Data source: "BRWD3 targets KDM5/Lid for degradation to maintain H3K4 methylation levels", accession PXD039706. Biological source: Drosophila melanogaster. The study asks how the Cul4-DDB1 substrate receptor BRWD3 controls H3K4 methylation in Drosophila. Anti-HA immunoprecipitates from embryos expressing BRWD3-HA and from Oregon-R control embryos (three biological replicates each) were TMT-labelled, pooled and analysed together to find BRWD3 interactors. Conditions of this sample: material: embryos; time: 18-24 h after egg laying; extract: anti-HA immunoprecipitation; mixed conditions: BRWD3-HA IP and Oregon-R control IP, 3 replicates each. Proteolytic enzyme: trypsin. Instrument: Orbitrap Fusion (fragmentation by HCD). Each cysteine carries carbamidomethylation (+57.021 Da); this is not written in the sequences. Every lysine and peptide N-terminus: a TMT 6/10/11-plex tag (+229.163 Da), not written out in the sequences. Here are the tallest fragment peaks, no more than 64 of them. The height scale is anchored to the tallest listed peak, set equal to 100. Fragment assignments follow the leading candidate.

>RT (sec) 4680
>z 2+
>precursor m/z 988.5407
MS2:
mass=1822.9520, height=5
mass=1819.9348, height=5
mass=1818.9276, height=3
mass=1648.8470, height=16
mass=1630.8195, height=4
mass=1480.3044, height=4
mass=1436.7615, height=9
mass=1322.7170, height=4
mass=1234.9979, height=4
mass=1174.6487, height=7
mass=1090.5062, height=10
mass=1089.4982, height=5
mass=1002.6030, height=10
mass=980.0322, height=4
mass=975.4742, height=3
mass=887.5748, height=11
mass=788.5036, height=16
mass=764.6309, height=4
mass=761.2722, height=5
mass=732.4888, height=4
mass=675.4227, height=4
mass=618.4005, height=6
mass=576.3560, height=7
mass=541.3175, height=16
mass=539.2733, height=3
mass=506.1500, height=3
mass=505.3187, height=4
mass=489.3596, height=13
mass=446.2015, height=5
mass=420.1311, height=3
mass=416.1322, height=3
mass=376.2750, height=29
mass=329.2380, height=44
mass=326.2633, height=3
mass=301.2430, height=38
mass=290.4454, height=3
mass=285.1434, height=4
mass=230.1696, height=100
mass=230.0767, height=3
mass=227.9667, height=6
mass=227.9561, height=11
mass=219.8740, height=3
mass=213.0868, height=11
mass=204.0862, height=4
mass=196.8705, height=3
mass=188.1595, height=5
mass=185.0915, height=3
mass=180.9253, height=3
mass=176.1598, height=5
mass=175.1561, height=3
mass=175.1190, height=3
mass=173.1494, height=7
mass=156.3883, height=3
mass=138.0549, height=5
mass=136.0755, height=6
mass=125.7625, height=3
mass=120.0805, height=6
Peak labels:
376.2750,y(1) +K
489.3596,y(2) +L
618.4005,y(3) +E
788.5036,y(5) +GL
887.5748,y(6) +V
1002.6030,y(7) +D
1174.6487,y(9) +GD
329.2380,b(1) +V
541.3175,b(3) +PD
1089.4982,b(8)
1630.8195,y(13)-NH3
301.2430,a(1)
980.0322,p-NH3²⁺
185.0915,PD-CO internal
213.0868,PD internal
230.0767,DN internal
120.0805,imm. F
230.1696,whole tag
Putative peptide: VPDNFGDDVGLELK (confidence 0.99)
Mods: only the fixed ones; Elemental formula: C83[13C]8H144N18[15N]2O28; Matched intensity: 64%; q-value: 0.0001; Source protein: Regulator of nonsense transcripts 1 homolog (Upf1, Q9VYS3); Protein positions: 360-373; Measured neutral mass: 1975.067 Da